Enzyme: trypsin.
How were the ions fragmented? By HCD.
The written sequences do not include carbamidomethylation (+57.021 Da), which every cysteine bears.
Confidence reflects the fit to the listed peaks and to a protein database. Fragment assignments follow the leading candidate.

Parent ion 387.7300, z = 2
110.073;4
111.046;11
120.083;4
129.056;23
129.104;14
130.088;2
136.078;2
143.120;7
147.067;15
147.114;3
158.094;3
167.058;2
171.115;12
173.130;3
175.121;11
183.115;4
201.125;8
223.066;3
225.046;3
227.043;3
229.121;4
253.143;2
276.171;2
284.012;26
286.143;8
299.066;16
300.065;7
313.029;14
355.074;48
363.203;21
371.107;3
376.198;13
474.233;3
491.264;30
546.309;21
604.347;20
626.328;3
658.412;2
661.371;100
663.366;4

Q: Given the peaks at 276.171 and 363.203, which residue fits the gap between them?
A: Observed difference: 87.032. Matching residue: serine (S). Residue mass: 87.032.

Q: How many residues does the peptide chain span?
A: 7 residues.

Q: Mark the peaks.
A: 143.120 -> a2, 158.094 -> y1-NH3, 171.115 -> b2, 175.121 -> y1, 276.171 -> y2, 363.203 -> y3, 474.233 -> y4-NH3, 491.264 -> y4, 604.347 -> y5, 661.371 -> y6

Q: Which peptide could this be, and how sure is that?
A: IGLQSTR
Reliability: 0.99
Alternative assignments: none found